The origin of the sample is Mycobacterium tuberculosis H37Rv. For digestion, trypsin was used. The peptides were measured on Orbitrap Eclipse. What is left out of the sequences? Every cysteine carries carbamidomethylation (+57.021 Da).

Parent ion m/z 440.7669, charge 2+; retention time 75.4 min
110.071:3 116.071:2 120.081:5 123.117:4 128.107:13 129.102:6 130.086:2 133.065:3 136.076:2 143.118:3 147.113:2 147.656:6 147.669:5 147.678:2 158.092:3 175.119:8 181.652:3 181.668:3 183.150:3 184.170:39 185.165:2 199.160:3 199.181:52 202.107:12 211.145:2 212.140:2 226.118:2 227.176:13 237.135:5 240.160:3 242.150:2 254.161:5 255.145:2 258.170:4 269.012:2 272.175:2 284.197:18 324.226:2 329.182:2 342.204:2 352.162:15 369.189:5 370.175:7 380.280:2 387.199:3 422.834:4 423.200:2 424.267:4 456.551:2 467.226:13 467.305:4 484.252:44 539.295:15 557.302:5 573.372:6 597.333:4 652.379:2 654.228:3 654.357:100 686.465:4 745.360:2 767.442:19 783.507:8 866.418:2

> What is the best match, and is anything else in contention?
LLGLPRDP, probability 0.95

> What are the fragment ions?
y1 = 116.071; int. LP-CO = 183.150; a2 = 199.181; int. LP = 211.145; b2 = 227.176; int. PR = 254.161; b3 = 284.197; y3-H2O = 369.189; y3-NH3 = 370.175; y3 = 387.199; int. GLPR = 424.267; y4-NH3 = 467.226; y4 = 484.252; y5 = 597.333; y6 = 654.357; y7 = 767.442

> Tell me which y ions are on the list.
y1, y3, y4, y5, y6 and y7.